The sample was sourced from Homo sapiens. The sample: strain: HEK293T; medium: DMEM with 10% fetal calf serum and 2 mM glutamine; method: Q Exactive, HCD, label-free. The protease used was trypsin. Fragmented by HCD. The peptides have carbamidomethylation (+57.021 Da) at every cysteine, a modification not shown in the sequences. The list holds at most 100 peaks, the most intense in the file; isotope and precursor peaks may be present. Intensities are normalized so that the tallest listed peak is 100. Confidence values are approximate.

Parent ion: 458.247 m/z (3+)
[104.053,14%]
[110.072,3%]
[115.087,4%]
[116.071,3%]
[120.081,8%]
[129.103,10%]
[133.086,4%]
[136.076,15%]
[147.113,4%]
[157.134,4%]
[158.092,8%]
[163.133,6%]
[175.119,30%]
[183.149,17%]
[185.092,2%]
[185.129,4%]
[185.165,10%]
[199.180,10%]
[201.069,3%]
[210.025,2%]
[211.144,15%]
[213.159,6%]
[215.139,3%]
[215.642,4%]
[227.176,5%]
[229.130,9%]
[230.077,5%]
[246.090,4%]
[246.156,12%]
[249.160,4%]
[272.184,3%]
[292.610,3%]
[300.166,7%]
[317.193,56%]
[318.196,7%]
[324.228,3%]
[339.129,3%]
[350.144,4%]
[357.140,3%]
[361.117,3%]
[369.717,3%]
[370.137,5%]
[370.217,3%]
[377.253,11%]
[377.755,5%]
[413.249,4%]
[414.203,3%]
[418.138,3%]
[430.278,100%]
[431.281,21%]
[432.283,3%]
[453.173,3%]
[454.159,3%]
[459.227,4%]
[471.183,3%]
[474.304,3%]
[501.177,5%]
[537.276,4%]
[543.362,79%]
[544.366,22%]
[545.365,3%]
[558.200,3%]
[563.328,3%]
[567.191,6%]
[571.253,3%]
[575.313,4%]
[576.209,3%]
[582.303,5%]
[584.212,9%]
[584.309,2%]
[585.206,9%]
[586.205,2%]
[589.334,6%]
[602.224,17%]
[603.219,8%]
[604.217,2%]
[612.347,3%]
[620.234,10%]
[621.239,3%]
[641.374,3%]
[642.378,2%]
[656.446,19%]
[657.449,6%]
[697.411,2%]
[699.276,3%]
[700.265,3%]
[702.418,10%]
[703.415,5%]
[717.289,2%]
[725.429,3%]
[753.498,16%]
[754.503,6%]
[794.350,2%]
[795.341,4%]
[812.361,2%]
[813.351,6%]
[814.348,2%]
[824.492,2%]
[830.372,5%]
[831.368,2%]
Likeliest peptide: MNDGTTPLILAAR (prob. 99%)
PTMs: none; Bond coverage: 10 of 12; Measured neutral mass: 1371.719 Da
Annotation:
175.12	y(1)
246.16	y(2)
317.19	y(3)
430.28	y(4)
215.64	y(4)++
543.36	y(5)
272.18	y(5)++
656.45	y(6)
753.50	y(7)
377.25	y(7)++
246.09	b(2)
361.12	b(3)
418.14	b(4)
620.23	b(6)
717.29	b(7)
830.37	b(8)
158.09	y(1)-NH3
229.13	y(2)-NH3
300.17	y(3)-NH3
413.25	y(4)-NH3
612.35	y(12)-H2O++
501.18	b(5)-H2O
602.22	b(6)-H2O
699.28	b(7)-H2O
700.27	b(7)-NH3
812.36	b(8)-H2O
813.35	b(8)-NH3
157.13	internal-LA-CO
183.15	internal-PL-CO
185.13	internal-LA
199.18	internal-LI-CO
211.14	internal-PL
227.18	internal-LI
230.08	internal-ND
324.23	internal-PLI
104.05	imm M
318.20	y(3) iso1
377.76	y(7)++ iso1
431.28	y(4) iso1
432.28	y(4) iso2
544.37	y(5) iso1
545.37	y(5) iso2
621.24	b(6) iso1
657.45	y(6) iso1
754.50	y(7) iso1
814.35	b(8)-NH3 iso1
831.37	b(8) iso1